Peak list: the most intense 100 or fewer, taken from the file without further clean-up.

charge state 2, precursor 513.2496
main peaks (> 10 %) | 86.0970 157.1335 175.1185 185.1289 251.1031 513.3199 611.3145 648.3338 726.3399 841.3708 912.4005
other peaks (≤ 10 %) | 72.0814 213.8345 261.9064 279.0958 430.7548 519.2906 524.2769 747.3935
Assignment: DYVESTGVR
Est. probability: 0.99
Modified residues: none
Calculated monoisotopic mass: 1024.4825 Da
Precursor error: +2.1 ppm
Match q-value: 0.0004
From protein: Glutamine-hydrolyzing GMP synthase (guaA, A0ACD4B9A3)
Location: 271-279
Precursor neutral mass: 1024.485 Da
Residues the ladder does not order: D1-Y2, S5-V8
Peak identities:
72.0814: immonium V
175.1185: y1
251.1031: a2
279.0958: b2
519.2906: y5
648.3338: y6
747.3935: y7

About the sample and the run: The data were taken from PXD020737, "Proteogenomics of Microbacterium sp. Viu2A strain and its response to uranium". The sample was obtained from Microbacterium sp. Digestion of the proteins employed trypsin. The data come from Q Exactive HF.